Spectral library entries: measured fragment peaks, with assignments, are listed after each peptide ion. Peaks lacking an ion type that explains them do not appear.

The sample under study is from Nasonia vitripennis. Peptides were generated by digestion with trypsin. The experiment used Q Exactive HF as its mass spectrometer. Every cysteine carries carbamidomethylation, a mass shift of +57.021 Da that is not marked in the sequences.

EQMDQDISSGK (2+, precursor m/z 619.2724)
86.097(24) Imm-L/I
101.071(19) Imm-Q
102.055(26) a(1)
104.053(57) Imm-M
129.102(100) y(1)-H2O
130.087(15) y(1)-NH3
147.113(49) y(1)
204.135(20) y(2)
240.097(87) b(2)-H2O
258.108(34) b(2)
291.166(36) y(3)
359.118(11) int DQD
359.170(10) y(7)-NH3²⁺
371.138(17) b(3)-H2O
378.198(85) y(4)
486.165(11) b(4)-H2O
491.279(22) y(5)
606.307(41) y(6)
717.342(21) y(7)-NH3
734.370(27) y(7)
832.373(12) y(8)-NH3
849.394(69) y(8)
980.431(66) y(9)
Probability: 0.99

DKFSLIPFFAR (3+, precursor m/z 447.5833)
120.081(21) Imm-F
175.118(12) y(1)
217.133(18) int PF-CO
244.127(3) b(2)
245.127(13) int PF
246.156(3) y(2)
319.176(37) y(5)²⁺
373.183(3) b(3)-H2O
376.195(2) y(3)-NH3
391.194(2) b(3)
392.196(2) int PFF
393.224(28) y(3)
476.285(2) int KFSL
478.226(3) b(4)
540.292(37) y(4)
563.314(4) a(5)
573.299(11) b(5)-H2O
574.292(4) b(5)-NH3
591.311(31) b(5)
637.343(100) y(5)
704.395(4) b(6)
Probability: 0.99

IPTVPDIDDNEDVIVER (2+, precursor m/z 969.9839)
175.119(7) y(1)
280.164(11) int PTV-H2O
294.178(9) b(3)-H2O
298.175(14) int PTV
312.191(22) b(3)
383.266(15) a(4)
393.249(6) b(4)-H2O
411.257(15) b(4)
615.382(5) y(5)
764.858(14) y(13)²⁺
913.457(13) y(16)²⁺
1088.522(6) y(9)
1203.543(13) y(10)
1316.619(7) y(11)
1528.710(100) y(13)
Probability: 0.99